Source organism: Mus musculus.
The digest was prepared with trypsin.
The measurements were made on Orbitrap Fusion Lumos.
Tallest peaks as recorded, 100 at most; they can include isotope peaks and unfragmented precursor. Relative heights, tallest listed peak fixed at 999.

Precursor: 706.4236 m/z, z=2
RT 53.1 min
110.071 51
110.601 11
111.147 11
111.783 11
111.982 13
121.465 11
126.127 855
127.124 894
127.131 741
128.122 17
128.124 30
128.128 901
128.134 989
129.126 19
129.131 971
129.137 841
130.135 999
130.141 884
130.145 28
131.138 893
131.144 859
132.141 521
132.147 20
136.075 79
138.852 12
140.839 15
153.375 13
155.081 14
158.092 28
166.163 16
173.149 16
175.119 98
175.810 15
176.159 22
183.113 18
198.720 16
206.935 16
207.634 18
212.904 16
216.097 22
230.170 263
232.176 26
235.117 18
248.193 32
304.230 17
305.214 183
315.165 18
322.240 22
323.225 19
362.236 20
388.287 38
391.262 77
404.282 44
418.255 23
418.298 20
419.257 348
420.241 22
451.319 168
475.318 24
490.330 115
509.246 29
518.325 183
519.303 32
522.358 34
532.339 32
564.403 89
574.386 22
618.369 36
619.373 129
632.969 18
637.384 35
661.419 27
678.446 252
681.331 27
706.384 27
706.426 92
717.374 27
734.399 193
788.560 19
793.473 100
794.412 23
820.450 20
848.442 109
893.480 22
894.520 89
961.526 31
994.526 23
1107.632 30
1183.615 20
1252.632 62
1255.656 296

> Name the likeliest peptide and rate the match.
(tmtpro)-NVTN(deam)NLK(tmtpro)
ID confidence: high

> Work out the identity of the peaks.
mz,ion
126.127,reporter
127.124,reporter
127.131,reporter
128.122,reporter
128.124,reporter
128.128,reporter
128.134,reporter
129.126,reporter
129.131,reporter
129.137,reporter
130.135,reporter
130.141,reporter
130.145,reporter
131.138,reporter
131.144,reporter
132.141,reporter
132.147,reporter
305.214,tag ion
391.262,a1
419.257,b1
451.319,y1
490.330,a2
518.325,b2
564.403,y2
619.373,b3
661.419,y3-NH3
678.446,y3
706.426,precursor^2
717.374,b4-NH3
734.399,b4
793.473,y4
820.450,a5
848.442,b5
894.520,y5
961.526,b6

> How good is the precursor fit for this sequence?
Calc. m/z 706.4237, error -0.1 ppm.

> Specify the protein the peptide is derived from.
Tropomyosin alpha-3 chain (Tpm3, P21107), residues 200 to 206 (other genes whose proteins hold it: 1).

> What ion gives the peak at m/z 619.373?
m/z 619.373 is assigned as b3, that is, the first 3 residues (NVT), charge 1+.